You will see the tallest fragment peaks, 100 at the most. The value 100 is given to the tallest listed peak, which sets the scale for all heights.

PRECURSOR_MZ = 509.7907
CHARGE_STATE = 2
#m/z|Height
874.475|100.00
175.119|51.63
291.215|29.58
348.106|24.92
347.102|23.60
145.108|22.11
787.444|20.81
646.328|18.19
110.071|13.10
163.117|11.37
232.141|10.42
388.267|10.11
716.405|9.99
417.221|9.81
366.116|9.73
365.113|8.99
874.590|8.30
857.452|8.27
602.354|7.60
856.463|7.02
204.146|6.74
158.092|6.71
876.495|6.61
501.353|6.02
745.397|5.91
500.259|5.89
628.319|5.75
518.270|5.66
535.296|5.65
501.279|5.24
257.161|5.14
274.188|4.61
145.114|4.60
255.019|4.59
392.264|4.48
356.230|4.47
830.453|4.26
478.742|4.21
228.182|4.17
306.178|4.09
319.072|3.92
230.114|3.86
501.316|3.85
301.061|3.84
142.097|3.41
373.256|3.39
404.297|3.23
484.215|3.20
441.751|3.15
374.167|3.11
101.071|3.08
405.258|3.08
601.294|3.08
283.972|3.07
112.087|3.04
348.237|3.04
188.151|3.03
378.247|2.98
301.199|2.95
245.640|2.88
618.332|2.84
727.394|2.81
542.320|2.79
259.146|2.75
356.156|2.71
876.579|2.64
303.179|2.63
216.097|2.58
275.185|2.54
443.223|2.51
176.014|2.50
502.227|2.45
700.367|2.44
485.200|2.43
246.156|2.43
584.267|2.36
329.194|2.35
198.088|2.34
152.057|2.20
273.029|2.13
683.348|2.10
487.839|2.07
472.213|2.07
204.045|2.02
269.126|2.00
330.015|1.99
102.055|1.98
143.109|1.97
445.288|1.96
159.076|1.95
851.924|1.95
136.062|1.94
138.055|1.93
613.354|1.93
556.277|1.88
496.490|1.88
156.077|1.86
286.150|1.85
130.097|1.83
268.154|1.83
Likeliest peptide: (itraq4)-SANTQVVR
Confidence: 99%
Formula: C39[13C]3H75N14[15N]O14 | Mass error: -2.0 ppm | Share of listed intensity explained: 34% | Protein match: Rho GTPase-activating protein 1 (Arhgap1, Q5FWK3) | Position in protein: 284-291 | Taxon: Mus musculus
Annotation: 101.071 imm Q, 112.087 imm R-17, 145.108 cleaved tag, 158.092 y1-17, 175.119 y1, 204.146 a1, 232.141 b1, 257.161 y2-17, 274.188 y2, 275.185 a2, 303.179 b2, 356.230 y3-17, 373.256 y3, 417.221 b3, 443.223 int(NTQV), 500.259 b4-18, 501.279 parent-17^2, 501.316 y4, 518.270 b4, 618.332 a5, 628.319 b5-18, 646.328 b5, 716.405 y6, 745.397 b6, 787.444 y7

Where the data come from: Organism of origin: Mus musculus. Recorded for this sample: material: sperm; itraq mix: Cmtm4 knockout and wild type. The digest was prepared with trypsin. Instrument: Q Exactive.